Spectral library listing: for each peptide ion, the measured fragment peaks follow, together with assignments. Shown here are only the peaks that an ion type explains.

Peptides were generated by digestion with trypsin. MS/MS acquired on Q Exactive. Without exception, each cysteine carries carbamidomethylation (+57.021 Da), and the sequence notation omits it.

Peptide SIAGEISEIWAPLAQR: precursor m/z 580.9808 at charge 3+
102.055,6 "Imm-E"
129.066,4 "int(AG)"
159.091,65 "Imm-W"
173.128,63 "a2"
175.118,17 "y1"
183.149,16 "int(PL-CO)"
187.072,4 "int(GE)"
201.123,10 "b2"
211.144,4 "int(PL)"
258.107,9 "int(AGE)"
286.151,5 "y2-NH3"
292.678,8 "y5++"
374.214,11 "y3"
440.211,5 "b5-H2O"
487.296,10 "y4"
567.323,10 "y5-NH3"
584.349,100 "y5"
655.382,29 "y6"
841.461,44 "y7"
954.537,7 "y8"
Certainty: 0.99

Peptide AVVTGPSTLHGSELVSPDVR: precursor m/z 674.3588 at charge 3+
110.071,17 "Imm-H"
143.117,77 "a2"
167.081,2 "int(PS-H2O)"
171.112,58 "b2"
173.128,11 "int(VT-CO)"
175.119,18 "y1"
183.112,5 "int(VT-H2O)"
185.091,2 "int(PS)"
195.086,3 "int(HG)"
201.123,10 "int(VT)"
213.086,3 "int(PD)"
240.133,4 "int(VTG-H2O)"
242.113,2 "int(GPS)"
251.149,2 "int(LH)"
257.160,4 "y2-NH3"
258.144,9 "int(VTG)"
270.180,7 "b3"
274.187,100 "y2"
469.240,3 "y4-NH3"
486.264,7 "y4"
573.296,18 "y5"
593.305,3 "int(PSTLHG)"
666.353,3 "b14-H2O++"
672.365,3 "y6"
785.444,10 "y7"
816.920,3 "b17++"
914.495,3 "y8"
1001.517,11 "y9"
1058.544,50 "y10"
1195.600,60 "y11"
1308.672,5 "y12"
1593.822,5 "y15"
1650.847,24 "y16"
1751.889,17 "y17"
1850.945,7 "y18"
Certainty: 0.99

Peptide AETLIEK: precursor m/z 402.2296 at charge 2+
74.061,5 "Imm-T"
84.045,9 "Imm-E-H2O"
84.082,16 "Imm-K-NH3"
86.097,61 "Imm-L/I"
102.055,44 "Imm-E"
129.102,20 "y1-H2O"
130.087,12 "y1-NH3"
147.113,36 "y1"
173.092,100 "a2"
187.144,23 "int(TL-CO)"
197.129,2 "int(TL-H2O)"
199.181,8 "int(LI-CO)"
201.087,47 "b2"
213.088,3 "int(ET-H2O)"
215.139,41 "int(TL)"
227.176,4 "int(LI)"
231.098,3 "int(ET)"
243.134,9 "int(IE)"
258.145,44 "y2-H2O"
276.156,46 "y2"
284.126,5 "b3-H2O"
302.135,6 "b3"
326.171,9 "int(ETL-H2O)"
328.223,12 "int(TLI)"
344.183,8 "int(ETL)"
356.219,2 "int(LIE)"
389.240,50 "y3"
397.209,2 "b4-H2O"
457.267,4 "int(ETLI)"
502.325,16 "y4"
585.362,3 "y5-H2O"
603.372,63 "y5"
714.405,8 "y6-H2O"
732.414,12 "y6"
Certainty: 0.99